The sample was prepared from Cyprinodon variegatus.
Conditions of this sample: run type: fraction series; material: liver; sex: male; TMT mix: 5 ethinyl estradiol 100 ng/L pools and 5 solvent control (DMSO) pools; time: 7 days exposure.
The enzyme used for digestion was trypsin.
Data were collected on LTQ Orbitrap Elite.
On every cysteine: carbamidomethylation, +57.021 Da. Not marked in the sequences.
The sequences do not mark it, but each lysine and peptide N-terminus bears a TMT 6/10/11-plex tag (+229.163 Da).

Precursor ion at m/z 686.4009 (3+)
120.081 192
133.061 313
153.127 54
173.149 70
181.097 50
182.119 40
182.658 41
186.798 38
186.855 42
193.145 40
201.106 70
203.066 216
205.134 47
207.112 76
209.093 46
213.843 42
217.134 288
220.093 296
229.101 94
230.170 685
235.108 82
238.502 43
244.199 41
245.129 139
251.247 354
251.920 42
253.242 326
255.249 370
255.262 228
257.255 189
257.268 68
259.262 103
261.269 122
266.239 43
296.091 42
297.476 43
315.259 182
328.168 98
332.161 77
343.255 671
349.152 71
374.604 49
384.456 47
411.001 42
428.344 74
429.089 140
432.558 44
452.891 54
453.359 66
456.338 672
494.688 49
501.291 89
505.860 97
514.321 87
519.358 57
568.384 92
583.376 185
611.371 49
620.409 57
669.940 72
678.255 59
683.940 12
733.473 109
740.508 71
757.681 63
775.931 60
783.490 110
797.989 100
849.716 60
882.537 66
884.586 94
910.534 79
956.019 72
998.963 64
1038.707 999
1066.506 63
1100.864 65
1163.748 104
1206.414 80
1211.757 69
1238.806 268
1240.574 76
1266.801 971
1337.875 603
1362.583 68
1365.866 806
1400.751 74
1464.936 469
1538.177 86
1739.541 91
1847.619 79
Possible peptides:
- LIPQKPMVVEPFSN (confident)
Mods: only the fixed ones
Chemical formula: C90[13C]8H159N19[15N]2O24S
Bonds covered: 9 of 13
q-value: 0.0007
Observed mass: 2056.181 Da
Peptide ends: one end was not made by the enzyme
Residues whose order the peaks leave open: P3-K5, E10-F12
Annotated peaks: 120.08 [imm. F]; 133.06 [y1]; 201.11 [internal PM-CO]; 203.07 [y2-NH3]; 207.11 [internal FS-CO]; 217.13 [internal PF-CO]; 220.09 [y2]; 229.10 [internal PM]; 230.17 [intact tag]; 235.11 [internal FS]; 245.13 [internal PF]; 315.26 [a1]; 328.17 [internal PMV]; 332.16 [internal PFS]; 343.26 [b1]; 349.15 [y3-H2O]; 428.34 [a2]; 456.34 [b2]; 568.38 [b6^2]; 583.38 [internal PQK]; 910.53 [internal PQKPMV]; 1038.71 [b5]; 1238.81 [a7]; 1266.80 [b7]; 1337.88 [a8]; 1365.87 [b8]; 1464.94 [b9]